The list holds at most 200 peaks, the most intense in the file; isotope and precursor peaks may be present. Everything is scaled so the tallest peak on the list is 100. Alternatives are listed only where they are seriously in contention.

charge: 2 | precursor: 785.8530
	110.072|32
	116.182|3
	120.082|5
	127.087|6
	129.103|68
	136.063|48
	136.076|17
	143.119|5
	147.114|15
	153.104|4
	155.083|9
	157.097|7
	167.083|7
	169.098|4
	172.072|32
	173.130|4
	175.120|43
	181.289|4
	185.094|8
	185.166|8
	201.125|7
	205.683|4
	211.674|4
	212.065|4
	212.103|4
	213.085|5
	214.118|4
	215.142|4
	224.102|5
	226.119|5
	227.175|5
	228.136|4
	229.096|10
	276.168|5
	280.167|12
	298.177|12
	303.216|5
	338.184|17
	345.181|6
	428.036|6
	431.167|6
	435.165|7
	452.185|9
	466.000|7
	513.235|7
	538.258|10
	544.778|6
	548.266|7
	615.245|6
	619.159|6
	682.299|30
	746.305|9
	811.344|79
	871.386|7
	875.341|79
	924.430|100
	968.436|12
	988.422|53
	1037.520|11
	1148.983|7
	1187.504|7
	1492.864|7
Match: NGGGPSLIEC(cam)M(ox)TYR
Chance of being right: 0.99
Modifications: carbamidomethylation on C10 and oxidation on M11; Elemental formula: C64H103N19O23S2; Calculated monoisotopic mass: 1569.6916 Da; Error: -0.1 ppm; Precursor neutral mass: 1569.691 Da
Peaks accounted for: 136.076 [imm. Y], 172.072 [b_2], 175.120 [y_1], 212.065 [b_3-NH3], 212.103 [int GGP], 229.096 [b_3], 280.167 [int PSL-H2O], 298.177 [int PSL], 338.184 [y_2], 452.185 [b_6-H2O], 682.299 [y_5-CH4SO], 746.305 [y_5], 811.344 [y_6-CH4SO], 875.341 [y_6], 924.430 [y_7-CH4SO], 968.436 [b_10-NH3], 988.422 [y_7], 1037.520 [y_8-CH4SO]

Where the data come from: Recorded for this sample: organism: Bacillus sp. The protein sample was treated with trypsin for digestion.